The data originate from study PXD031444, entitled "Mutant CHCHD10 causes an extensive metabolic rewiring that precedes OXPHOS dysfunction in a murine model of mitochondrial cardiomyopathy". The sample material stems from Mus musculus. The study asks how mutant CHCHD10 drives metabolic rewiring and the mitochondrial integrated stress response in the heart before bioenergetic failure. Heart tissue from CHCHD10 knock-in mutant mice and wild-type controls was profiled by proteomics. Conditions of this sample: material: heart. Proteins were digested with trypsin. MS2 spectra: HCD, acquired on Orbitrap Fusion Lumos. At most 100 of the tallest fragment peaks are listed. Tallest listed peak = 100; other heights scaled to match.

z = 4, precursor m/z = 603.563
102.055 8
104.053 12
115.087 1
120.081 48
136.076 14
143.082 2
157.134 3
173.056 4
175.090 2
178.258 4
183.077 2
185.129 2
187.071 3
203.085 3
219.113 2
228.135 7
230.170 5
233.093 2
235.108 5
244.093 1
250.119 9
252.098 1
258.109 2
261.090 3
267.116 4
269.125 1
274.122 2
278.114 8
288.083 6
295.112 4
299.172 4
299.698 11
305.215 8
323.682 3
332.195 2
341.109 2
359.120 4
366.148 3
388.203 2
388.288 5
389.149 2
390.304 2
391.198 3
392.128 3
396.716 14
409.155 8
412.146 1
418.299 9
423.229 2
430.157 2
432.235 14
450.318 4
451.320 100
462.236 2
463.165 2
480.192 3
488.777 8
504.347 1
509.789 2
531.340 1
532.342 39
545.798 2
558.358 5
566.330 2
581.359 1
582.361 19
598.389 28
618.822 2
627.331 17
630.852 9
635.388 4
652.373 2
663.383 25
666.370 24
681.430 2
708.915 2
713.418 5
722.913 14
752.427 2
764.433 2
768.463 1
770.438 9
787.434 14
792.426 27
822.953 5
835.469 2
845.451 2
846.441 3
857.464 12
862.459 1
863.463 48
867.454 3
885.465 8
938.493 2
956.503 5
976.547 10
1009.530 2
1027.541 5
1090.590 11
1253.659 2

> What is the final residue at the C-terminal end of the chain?
K, that is, lysine.

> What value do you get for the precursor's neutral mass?
2410.223 Da; that is (m/z − 1.00728) times 4.

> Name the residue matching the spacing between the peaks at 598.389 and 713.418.
Gap: 115.029 | Match: aspartate (D) | Residue mass: 115.027

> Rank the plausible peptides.
[TMTpro]-LNMEAINYMAADGDFK[TMTpro]
Certainty: confident

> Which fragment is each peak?
y1 (451.32) | immonium F (120.08) | b5 (863.46) | b2 (532.34) | y2 (598.39) | b4 (792.43) | b3 (663.38) | immonium Y (136.08) | immonium M (104.05) | y2++ (299.70) | b7 (1090.59) | b6 (976.55) | y4 (770.44) | b1 (418.30) | internal-NY-CO (250.12) | immonium E (102.06) | internal-NY (278.11) | internal-NYM (409.16) | y5 (885.47) | tag ion (305.22) | internal-IN (228.14) | internal-DGD (288.08) | y6 (956.50) | y7 (1027.54) | y3 (713.42) | internal-YM-CO (267.12) | internal-AIN (299.17) | internal-ADGD (359.12) | a3 (635.39) | internal-DG (173.06) | internal-YM (295.11) | internal-ME (261.09) | internal-MA (203.09) | internal-NYMA (480.19) | internal-YMA (366.15) | internal-AD (187.07) | b5-NH3 (846.44) | internal-AI-CO (157.13) | y5-H2O (867.45) | internal-INY (391.20) | internal-MAA (274.12) | b8 (1253.66) | internal-AAD (258.11) | internal-MA-CO (175.09) | a4 (764.43) | a5 (835.47) | y6-H2O (938.49) | internal-AA (143.08) | y4-H2O (752.43) | b5-H2O (845.45) | internal-MAAD (389.15) | internal-AI (185.13) | internal-AINY (462.24) | y7-H2O (1009.53) | a1 (390.30) | internal-ADG (244.09) | a2 (504.35) | y2-NH3 (581.36) | internal-AA-CO (115.09)

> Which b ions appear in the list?
b1, b2, b3, b4, b5, b6, b7 and b8.